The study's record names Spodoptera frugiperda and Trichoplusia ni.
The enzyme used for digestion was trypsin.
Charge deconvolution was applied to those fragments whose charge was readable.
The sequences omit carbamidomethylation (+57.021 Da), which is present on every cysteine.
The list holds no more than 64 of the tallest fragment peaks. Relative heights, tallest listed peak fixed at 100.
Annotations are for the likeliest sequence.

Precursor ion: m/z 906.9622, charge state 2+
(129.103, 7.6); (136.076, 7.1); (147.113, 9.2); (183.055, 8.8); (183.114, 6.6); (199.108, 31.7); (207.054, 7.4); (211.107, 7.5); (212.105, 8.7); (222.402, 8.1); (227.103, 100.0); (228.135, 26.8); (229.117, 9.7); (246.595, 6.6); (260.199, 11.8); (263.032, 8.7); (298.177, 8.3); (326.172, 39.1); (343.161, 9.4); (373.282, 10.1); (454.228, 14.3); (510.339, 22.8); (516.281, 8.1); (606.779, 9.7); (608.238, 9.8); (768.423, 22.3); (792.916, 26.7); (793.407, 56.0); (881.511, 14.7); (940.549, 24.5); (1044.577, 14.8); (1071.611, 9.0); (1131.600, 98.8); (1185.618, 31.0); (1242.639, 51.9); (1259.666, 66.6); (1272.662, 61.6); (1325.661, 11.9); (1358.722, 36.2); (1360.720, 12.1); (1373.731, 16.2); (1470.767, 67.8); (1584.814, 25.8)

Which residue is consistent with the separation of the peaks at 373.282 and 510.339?
The observed gap, 137.057, agrees with the residue mass of histidine (H), 137.059.

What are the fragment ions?
129.103: y1-H2O, 147.113: y1, 211.107: b2-H2O, 229.117: b2, 260.199: y2, 343.161: b3, 373.282: y3, 510.339: y4, 792.916: y14++, 940.549: y8, 1185.618: y10, 1272.662: y11, 1373.731: y12, 1470.767: y13, 1584.814: y14

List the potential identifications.
LDNPTSNMDTLTHLLK
Certainty: very strong

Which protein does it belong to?
Proton-coupled amino acid transporter-like protein pathetic isoform X1 (LOC113494023, A0A7E5VIC7, Trichoplusia ni), residues 83 to 98.

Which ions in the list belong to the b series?
b2 and b3.

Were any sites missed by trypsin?
None were missed.

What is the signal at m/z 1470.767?
m/z 1470.767 is due to y13, that is, the last 13 residues (PTSNMDTLTHLLK), charge 1+.